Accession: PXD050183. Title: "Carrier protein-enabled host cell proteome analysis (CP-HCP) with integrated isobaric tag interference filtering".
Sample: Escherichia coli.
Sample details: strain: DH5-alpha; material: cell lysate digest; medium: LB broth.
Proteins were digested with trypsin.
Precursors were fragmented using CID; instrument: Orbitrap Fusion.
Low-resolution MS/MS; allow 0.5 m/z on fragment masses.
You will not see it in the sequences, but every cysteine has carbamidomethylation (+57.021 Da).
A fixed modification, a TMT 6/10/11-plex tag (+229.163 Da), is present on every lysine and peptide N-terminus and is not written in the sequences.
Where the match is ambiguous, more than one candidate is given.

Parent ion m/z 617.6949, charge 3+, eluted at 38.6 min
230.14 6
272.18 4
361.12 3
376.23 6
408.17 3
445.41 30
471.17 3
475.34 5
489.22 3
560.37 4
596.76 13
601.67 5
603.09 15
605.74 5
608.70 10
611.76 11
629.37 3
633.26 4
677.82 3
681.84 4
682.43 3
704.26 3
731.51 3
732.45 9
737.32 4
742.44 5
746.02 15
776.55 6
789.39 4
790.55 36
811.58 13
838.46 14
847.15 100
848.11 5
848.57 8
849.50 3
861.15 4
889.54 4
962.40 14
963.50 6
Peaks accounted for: 272.18 (y2+), 361.12 (b1+), 445.41 (y5++), 471.17 (b2-H2O+), 489.22 (b2+), 560.37 (y7++), 603.09 (b9-H2O++), 629.37 (y3+), 633.26 (b4+), 681.84 (y10++), 732.45 (b5+), 742.44 (y4+), 746.02 (y11++), 790.55 (b10++), 889.54 (y5+), 962.40 (b7+), 963.50 (b7+ M+1)
Potential peptides:
1. MQGSVTEFLKPR, 99%
PTMs: only the fixed ones
Formula: C77[13C]8H141N19[15N]2O22S
Monoisotopic mass: 1850.0490 Da
Mass error: +7.5 ppm
Share of listed intensity explained: 41%
Backbone bonds with an ion: 8 of 11
Protein: DNA-directed RNA polymerase subunit alpha (rpoA, P0A7Z6)
Residues: 1-12
Protein's organism: Escherichia coli
Measured neutral mass: 1850.063 Da
Order taken from the database: G3-S4, T6-E7, P11-R12